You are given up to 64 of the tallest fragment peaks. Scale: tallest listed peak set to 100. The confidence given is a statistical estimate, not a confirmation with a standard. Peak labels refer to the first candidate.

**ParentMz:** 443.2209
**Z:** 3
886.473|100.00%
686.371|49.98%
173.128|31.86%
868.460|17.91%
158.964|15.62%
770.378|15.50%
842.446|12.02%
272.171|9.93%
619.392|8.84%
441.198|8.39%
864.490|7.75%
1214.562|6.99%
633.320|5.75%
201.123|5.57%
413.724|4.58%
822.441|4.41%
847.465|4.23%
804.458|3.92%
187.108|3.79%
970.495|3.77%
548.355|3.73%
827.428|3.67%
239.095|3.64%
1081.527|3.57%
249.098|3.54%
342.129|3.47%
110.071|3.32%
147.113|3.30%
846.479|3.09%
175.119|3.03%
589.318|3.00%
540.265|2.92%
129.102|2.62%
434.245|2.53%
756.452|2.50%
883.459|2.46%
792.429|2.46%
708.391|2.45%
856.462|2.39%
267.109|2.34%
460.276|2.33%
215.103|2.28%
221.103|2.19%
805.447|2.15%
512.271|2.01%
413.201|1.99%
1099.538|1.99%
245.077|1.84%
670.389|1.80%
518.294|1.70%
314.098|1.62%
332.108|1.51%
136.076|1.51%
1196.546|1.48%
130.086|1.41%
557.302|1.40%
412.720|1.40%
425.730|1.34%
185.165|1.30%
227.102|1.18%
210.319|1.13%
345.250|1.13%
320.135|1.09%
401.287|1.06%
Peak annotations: y1 (175.12), y4 (518.29), y5 (633.32), y6 (770.38), y7 (883.46), y8 (970.50), y9 (1099.54), y10 (1214.56), y9-H2O (1081.53), y10-H2O (1196.55), b5-H2O (540.27), a2 (201.12), immonium H (110.07)
Interpretation: IDESIHDELTR (0.90)
Molecular formula: C55H90N16O22; Theoretical neutral mass: 1326.6416 Da; Matched intensity: 14%; Protein match: Uncharacterized protein (NCAV_0371, A0A2K5APK4); Location: 261-271; Organism: Candidatus Nitrosocaldus; Order taken from the database: E8-T10

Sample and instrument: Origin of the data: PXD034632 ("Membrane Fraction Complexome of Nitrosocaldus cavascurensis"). The sample was prepared from Candidatus Nitrosocaldus cavascurensis. The study investigates the subunit composition of the archaeal ammonia monooxygenase (AMO) complex using blue-native PAGE complexome profiling of membrane protein complexes. This dataset covers the thermophilic ammonia-oxidizing archaeon Nitrosocaldus cavascurensis, grown as a bioreactor batch culture; selected gel bands from one membrane preparation were analysed by mass spectrometry. Conditions of this sample: material: cell membrane fraction; medium: freshwater medium with 1 mM ammonium chloride and 1 mM pyruvate; setting: bioreactor batch culture at 68 °C, pH 7.0; extract: n-dodecyl-beta-D-maltoside solubilized membrane proteins, blue-native PAGE gel bands. Proteolytic enzyme: trypsin. Mass spectrometer used: Q Exactive HF. Where isotope peaks gave a fragment's charge, it was converted to its singly charged m/z.